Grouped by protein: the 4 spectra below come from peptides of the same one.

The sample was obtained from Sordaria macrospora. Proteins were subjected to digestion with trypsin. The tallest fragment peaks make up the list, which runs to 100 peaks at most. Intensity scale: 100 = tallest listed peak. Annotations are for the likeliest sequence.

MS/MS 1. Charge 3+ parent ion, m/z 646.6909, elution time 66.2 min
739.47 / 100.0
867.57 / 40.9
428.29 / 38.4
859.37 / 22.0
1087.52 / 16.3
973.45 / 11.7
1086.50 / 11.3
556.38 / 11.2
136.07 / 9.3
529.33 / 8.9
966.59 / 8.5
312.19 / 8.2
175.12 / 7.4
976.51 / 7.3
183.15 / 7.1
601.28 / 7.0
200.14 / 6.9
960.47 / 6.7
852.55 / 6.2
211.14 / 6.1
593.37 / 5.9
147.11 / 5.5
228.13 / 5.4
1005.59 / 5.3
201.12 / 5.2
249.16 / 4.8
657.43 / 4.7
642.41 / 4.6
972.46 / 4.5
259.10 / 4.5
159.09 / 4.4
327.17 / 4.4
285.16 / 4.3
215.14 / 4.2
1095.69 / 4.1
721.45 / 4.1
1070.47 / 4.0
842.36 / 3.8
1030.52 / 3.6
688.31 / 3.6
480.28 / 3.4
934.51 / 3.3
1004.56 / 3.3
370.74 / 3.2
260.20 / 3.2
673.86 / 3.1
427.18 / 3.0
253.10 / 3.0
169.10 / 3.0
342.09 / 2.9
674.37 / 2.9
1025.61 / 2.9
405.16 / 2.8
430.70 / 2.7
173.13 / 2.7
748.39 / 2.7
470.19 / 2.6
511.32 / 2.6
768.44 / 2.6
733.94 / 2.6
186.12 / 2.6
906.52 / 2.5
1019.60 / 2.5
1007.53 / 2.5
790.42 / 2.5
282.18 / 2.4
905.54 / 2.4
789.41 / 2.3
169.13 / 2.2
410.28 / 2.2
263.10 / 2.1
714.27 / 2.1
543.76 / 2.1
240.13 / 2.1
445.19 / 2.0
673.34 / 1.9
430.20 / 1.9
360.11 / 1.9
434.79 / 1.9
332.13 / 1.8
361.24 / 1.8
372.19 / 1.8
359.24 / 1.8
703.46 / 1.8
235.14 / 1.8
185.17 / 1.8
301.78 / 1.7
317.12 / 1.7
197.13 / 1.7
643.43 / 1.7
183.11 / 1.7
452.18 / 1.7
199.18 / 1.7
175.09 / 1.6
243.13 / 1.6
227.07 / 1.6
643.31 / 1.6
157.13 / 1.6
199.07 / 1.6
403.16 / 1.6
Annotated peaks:
y1 +K 147.11
y2 +L 260.20
y4 +PA 428.29
y5 +T 529.33
y6 +L 642.41
y7 +P 739.47
y8 +L 852.55
y9 +N 966.59
b5 601.28
b6 +S 688.31
b8 +NG 859.37
b8++ 430.20
b9 +L 972.46
b10 +N 1086.50
b10++ 543.76
y4-H2O 410.28
y5-H2O 511.32
y7-H2O 721.45
b2-H2O 240.13
b4-H2O 470.19
b8-NH3 842.36
int. PA 169.10
int. IS-CO 173.13
int. IS-H2O 183.11
int. LP-CO 183.15
int. LT-H2O 197.13
int. LN-CO 200.14
int. IS 201.12
int. LP 211.14
int. LT 215.14
int. LN 228.13
int. SNG 259.10
int. PAL 282.18
int. NGL 285.16
int. PLT 312.19
int. EDD-H2O 342.09
int. EDD 360.11
int. ISNG 372.19
int. PLTPA 480.28
int. PLTPAL 593.37
Potential peptides:
1. KEDDISNGLNLPLTPALK [0.99]

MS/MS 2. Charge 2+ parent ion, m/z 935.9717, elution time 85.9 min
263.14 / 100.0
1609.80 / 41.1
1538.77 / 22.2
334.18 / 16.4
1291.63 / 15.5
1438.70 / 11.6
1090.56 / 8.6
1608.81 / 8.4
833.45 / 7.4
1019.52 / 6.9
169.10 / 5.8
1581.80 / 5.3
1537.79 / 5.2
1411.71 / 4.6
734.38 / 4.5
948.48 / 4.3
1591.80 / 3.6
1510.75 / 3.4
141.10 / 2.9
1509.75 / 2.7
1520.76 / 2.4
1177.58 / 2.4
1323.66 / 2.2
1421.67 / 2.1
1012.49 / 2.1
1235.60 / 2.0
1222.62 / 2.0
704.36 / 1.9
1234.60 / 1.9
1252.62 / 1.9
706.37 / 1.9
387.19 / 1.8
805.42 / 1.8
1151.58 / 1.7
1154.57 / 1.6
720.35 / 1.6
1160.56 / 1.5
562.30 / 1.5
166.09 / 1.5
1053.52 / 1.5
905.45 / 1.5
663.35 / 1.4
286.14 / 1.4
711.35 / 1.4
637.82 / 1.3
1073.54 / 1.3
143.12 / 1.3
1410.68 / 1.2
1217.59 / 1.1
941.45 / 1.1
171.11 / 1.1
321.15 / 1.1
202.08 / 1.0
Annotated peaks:
y1 +F 166.09
y2 +P 263.14
y3 +A 334.18
y13++ 637.82
b2 +GL 171.11
b3 +D 286.14
b4 +T 387.19
b7 +PIH 734.38
b8 +V 833.45
b9 +D 948.48
b10 +A 1019.52
b11 +A 1090.56
b12 +S 1177.58
b13 +G 1234.60
b14 +G 1291.63
b15 +F 1438.70
b16 +V 1537.79
b17 +A 1608.81
y10-H2O 905.45
a2 143.12
int. AP-CO 141.10
int. AP 169.10
int. SGG 202.08
int. PIHVD 562.30
b13 13C 1235.60
Potential peptides:
1. GLDTPIHVDAASGGFVAPF [0.99]

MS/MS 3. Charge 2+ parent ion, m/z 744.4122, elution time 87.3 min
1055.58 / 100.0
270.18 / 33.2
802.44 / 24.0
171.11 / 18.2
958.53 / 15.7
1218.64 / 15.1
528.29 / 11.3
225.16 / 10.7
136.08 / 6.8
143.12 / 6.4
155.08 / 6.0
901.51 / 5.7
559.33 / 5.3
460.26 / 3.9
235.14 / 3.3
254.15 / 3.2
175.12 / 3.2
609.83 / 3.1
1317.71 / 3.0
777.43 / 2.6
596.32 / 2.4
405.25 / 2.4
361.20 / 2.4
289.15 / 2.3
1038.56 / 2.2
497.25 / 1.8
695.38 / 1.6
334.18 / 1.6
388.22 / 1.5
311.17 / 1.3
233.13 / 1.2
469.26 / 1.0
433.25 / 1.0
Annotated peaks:
y1 +R 175.12
y2 +W 361.20
y3 +V 460.26
y4 +V 559.33
y6 +GW 802.44
y7 +V 901.51
y8 +G 958.53
y9 +P 1055.58
y9++ 528.29
y10 +Y 1218.64
y10++ 609.83
y11 +V 1317.71
b2 +GL 171.11
b3 +V 270.18
b4 +Y 433.25
y9-NH3 1038.56
a2 143.12
a4 405.25
int. PG 155.08
int. PGV 254.15
int. PGVG 311.17
int. PGVGW 497.25
int. PGVGWV 596.32
imm Y 136.08
Potential peptides:
1. GLVYPGVGWVVWR [0.99]

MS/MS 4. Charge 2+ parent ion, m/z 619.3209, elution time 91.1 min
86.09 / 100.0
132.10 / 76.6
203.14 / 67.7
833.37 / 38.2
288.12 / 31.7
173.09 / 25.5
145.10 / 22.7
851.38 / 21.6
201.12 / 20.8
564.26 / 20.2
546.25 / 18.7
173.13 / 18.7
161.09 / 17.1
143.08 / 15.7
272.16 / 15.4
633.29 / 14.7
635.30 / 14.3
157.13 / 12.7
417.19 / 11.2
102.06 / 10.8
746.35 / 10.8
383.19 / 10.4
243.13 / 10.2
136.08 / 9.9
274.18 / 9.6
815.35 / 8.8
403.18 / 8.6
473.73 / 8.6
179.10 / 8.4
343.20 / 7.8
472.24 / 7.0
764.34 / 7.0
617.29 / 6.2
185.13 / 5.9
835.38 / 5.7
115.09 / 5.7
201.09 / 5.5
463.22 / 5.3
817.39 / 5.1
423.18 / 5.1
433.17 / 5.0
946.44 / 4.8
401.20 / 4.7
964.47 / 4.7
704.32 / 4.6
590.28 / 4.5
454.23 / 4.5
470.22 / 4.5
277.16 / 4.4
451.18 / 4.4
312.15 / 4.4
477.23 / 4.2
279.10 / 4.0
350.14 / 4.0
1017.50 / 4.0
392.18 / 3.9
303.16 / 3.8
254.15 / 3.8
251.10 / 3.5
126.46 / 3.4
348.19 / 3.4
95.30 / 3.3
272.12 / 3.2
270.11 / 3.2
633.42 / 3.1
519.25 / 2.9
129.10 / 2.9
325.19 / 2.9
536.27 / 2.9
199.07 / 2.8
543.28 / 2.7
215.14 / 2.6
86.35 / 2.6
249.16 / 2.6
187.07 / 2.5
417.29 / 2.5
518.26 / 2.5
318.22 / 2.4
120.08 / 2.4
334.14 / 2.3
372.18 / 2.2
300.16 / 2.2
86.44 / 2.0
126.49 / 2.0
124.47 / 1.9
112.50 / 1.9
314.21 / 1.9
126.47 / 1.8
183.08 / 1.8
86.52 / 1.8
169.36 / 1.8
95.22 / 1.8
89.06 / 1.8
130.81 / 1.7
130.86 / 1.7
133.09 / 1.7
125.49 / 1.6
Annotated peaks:
y1 +L 132.10
y2 +A 203.14
y3 +A 274.18
b2 +TA 173.09
b3 +D 288.12
b4 +Y 451.18
b5 +L 564.26
b6 +A 635.30
b7 +E 764.34
b8 +S 851.38
b9 +L 964.47
y2-H2O 185.13
b3-H2O 270.11
b4-H2O 433.17
b5-H2O 546.25
b6-H2O 617.29
b8-H2O 833.37
a2 145.10
a4 423.18
a5 536.27
int. AA-CO 115.09
int. AA 143.08
int. SL-CO 173.13
int. AE-H2O 183.08
int. AD 187.07
int. AE 201.09
int. SL 201.12
int. DY-CO 251.10
int. SLA-H2O 254.15
int. SLA 272.16
int. YL 277.16
int. DY 279.10
int. SLAA 343.20
int. YLA 348.19
int. ADY 350.14
int. DYL 392.18
int. LAES 401.20
int. ADYL 463.22
int. YLAE 477.23
imm L/I 86.09
imm E 102.06
imm Y 136.08
Potential peptides:
1. TADYLAESLAAL [0.99]

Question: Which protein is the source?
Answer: Glutamate decarboxylase (SMACR_12755, A0A8S8ZNC3).

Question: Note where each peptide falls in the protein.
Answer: KEDDISNGLNLPLTPALK (9-26), GLDTPIHVDAASGGFVAPF (260-278), GLVYPGVGWVVWR (303-315), TADYLAESLAAL (374-385).

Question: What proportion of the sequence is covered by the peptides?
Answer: 62 of 674 amino acid residues (9%).